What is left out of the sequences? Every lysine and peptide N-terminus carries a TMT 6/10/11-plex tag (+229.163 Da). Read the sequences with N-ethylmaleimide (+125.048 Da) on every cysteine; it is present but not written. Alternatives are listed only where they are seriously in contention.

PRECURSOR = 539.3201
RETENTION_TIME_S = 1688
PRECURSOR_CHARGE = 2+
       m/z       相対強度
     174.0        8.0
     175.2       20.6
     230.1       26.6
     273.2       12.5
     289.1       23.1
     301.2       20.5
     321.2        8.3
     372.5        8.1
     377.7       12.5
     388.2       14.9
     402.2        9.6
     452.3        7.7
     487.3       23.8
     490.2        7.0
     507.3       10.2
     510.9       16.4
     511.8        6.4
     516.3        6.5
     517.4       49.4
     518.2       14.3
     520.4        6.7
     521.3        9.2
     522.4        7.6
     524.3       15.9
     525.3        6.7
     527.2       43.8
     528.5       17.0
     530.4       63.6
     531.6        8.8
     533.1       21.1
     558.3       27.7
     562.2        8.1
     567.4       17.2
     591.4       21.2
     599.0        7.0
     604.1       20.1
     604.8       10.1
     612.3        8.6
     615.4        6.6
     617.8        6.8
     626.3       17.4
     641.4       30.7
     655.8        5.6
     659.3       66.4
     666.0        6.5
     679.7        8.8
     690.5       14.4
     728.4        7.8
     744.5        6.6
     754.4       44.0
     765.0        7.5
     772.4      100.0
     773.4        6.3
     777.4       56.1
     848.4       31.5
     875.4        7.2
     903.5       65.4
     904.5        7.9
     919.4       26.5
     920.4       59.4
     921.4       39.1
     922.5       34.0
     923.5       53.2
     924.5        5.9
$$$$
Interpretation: ASVATLMR [99%]
Explained intensity: 48% | Cleavages seen: 7 of 7 | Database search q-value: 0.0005 | Species: Mus musculus | Order taken from the database: none
Marked peaks: 772.4 is b6, 659.3 is b5, 903.5 is b7, 530.4 is prec-H2O^2+, 777.4 is y7, 754.4 is b6-H2O, 641.4 is b5-H2O, 558.3 is b4, 487.3 is b3, 289.1 is y2-NH3, 591.4 is y5, 175.2 is y1, 301.2 is b1, 388.2 is b2, 690.5 is y6, 273.2 is a1, 402.2 is y3-NH3, 904.5 is b7 isotope, 520.4 is y4, 744.5 is a6, 773.4 is b6 isotope

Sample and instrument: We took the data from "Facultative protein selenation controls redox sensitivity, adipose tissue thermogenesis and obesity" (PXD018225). Species: Mus musculus. Proteins were cut into peptides with trypsin. Peptides were fragmented with CID and the spectra were recorded on LTQ Orbitrap Velos. Fragment masses are of low resolution, good to about 0.5 m/z.